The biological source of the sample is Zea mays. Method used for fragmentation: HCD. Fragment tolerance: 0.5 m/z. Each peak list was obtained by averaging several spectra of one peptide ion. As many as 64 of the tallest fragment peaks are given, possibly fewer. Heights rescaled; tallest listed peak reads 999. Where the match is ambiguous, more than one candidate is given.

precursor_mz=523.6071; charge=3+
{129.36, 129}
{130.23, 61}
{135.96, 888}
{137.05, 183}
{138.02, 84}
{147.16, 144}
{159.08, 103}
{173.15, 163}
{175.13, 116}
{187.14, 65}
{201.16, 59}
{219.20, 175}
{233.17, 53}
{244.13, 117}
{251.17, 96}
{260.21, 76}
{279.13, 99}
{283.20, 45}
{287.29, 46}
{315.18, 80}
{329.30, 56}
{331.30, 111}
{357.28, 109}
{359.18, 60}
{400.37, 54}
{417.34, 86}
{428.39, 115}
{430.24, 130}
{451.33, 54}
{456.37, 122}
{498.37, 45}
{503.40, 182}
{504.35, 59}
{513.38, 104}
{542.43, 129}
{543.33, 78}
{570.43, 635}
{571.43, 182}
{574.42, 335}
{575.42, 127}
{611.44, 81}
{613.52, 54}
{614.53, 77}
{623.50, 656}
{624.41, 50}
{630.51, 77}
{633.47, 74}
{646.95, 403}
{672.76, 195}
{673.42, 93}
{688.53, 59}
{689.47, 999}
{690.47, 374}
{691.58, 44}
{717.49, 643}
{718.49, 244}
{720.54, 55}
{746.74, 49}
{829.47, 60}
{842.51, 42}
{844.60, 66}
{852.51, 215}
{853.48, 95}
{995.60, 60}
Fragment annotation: 147.16 y1 +K; 260.21 y2 +I; 331.30 y3 +A; 503.40 y5 +GD; 574.42 y6 +A; 689.47 y7 +D; 852.51 y8 +Y; 244.13 b2 +RS; 357.28 b3 +L; 456.37 b4 +V; 513.38 b5 +G; 570.43 b6 +G; 717.49 b7 +F; 995.60 b9 +YD; 498.37 b9^2+; 329.30 a3; 542.43 a6; 428.39 a4 or y4-18; 504.35 y5 M+1; 571.43 b6 M+1; 575.42 y6 M+1; 690.47 y7 M+1; 718.49 b7 M+1; 853.48 y8 M+1
Assignment: RSLVGGFYDAGDAIK
Confidence: 99%
Other possibilities: none
PTMs: none; Molecular formula: C70H109N19O22; Monoisotopic mass: 1567.7995 Da; Intensity explained: 51%; Bonds covered: 12 of 14; Order not shown by the fragments: R1-S2, G11-D12